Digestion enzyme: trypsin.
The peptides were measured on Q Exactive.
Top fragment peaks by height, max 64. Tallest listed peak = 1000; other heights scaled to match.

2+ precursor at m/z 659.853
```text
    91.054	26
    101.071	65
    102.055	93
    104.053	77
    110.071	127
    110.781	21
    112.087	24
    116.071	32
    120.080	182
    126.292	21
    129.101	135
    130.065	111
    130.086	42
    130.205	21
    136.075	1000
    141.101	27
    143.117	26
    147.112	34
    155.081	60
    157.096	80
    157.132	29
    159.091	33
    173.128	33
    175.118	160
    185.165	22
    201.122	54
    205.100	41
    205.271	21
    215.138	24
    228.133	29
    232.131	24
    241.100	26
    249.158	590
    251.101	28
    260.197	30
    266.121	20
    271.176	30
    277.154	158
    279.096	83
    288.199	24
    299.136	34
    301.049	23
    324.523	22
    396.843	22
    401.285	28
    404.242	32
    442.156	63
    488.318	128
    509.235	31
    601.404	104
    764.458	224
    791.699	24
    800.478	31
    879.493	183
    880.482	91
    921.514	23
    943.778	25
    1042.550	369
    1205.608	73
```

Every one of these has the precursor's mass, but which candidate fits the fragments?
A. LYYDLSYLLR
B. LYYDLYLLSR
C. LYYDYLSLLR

Result: C, LYYDYLSLLR. Count the b and y ions that match: 8 for A, 7 for B and 10 for C.

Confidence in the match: firm
Fragment ions: {"y1": 175.118, "y2": 288.199, "y3": 401.285, "y4": 488.318, "y5": 601.404, "y6": 764.458, "y7": 879.493, "y8": 1042.550, "y9": 1205.608, "b2": 277.154, "y2-NH3": 271.176, "a2": 249.158, "internal-LS-CO": 173.128, "internal-LS": 201.122, "internal-YD-CO": 251.101, "internal-YD": 279.096, "internal-YYD": 442.156, "R-NH3 immonium": 112.087, "Y immonium": 136.075}